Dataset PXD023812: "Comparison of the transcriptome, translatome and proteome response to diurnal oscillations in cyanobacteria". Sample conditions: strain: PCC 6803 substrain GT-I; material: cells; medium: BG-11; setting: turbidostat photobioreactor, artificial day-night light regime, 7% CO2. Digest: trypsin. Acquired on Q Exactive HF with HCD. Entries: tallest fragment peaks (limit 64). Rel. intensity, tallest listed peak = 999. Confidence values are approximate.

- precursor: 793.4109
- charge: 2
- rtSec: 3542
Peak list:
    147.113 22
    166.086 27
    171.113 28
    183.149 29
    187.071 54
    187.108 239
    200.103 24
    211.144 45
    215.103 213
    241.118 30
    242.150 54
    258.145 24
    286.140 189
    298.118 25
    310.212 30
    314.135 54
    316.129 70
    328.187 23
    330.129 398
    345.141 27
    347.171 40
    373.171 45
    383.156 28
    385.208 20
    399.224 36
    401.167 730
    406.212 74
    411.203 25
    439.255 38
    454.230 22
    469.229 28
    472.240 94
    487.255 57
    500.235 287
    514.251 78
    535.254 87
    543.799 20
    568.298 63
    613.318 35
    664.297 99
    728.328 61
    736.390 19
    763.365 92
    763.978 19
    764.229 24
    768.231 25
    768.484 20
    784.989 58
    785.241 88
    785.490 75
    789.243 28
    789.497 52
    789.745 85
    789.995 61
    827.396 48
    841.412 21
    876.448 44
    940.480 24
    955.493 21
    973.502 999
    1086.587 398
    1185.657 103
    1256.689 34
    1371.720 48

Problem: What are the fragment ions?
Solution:
973.502: y8
401.167: b4
330.129: b3
1086.587: y9
500.235: b5
187.108: a2
215.103: b2
286.140: int. VDA
1185.657: y10
664.297: y5
472.240: a5
763.365: y6
535.254: y4
406.212: y3
568.298: int. PLVEE
728.328: int. PLVEEC[Carbamidomethyl]
487.255: y8 2+
187.071: int. DA
1371.720: y12
373.171: a4
211.144: int. LP
876.448: y7
439.255: int. PLVE
399.224: int. DAVL
613.318: b6
1256.689: y11
310.212: int. VLP
183.149: int. LP-CO
383.156: b4-H2O
171.113: int. AV
147.113: y1
955.493: y8-H2O
385.208: int. VDAV
543.799: y9 2+

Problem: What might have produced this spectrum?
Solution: DVDAVLPLVEEC[Carbamidomethyl]VK (high, 99%)

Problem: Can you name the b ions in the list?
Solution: b2, b3, b4, b5 and b6.

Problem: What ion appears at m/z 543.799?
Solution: m/z 543.799, ion y9 2+, the last 9 residues (LPLVEECVK), charge 2+.

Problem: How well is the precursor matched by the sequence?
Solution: From the calculated m/z, 793.4107, an error of +0.2 ppm follows.